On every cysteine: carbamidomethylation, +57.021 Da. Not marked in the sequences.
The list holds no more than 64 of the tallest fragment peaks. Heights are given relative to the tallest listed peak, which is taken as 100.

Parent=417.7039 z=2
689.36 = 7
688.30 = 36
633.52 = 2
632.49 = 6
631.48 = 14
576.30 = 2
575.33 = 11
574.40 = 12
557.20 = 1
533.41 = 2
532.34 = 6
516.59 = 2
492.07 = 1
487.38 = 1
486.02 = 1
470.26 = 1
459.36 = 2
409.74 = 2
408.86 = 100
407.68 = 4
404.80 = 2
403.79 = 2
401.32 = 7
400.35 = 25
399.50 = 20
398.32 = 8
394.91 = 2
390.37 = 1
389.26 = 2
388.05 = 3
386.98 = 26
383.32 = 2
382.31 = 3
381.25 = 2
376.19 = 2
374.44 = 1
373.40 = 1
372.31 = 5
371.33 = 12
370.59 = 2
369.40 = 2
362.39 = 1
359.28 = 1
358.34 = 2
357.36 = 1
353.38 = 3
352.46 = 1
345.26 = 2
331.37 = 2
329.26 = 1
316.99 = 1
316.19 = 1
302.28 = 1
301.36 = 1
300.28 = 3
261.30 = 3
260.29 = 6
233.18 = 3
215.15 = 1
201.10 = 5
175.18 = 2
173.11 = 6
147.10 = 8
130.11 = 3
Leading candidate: EMENAIK (0.75); or GDECILK (0.05); or something else (0.20)
Different peptides fit this precursor.
Labelled peaks (first sequence):
147.10 → y1
260.29 → y2
331.37 → y3
574.40 → y5
353.38 → y6²⁺
688.30 → b6
130.11 → y1-NH3
233.18 → a2
408.86 → parent-H2O²⁺
689.36 → b6 13C

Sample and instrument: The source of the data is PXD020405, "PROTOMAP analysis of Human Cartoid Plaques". organism=Homo sapiens. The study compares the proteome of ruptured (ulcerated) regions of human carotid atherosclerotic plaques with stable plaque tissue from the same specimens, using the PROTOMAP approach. Sample details: material: carotid atherosclerotic plaque tissue; clinical group: carotid atherosclerosis; method: SDS-PAGE in-gel tryptic digest, label-free LC-MS/MS; fraction: gel band 14. For digestion, trypsin was used. The fragments were produced by CID. Fragment masses are of low resolution, good to about 0.5 m/z.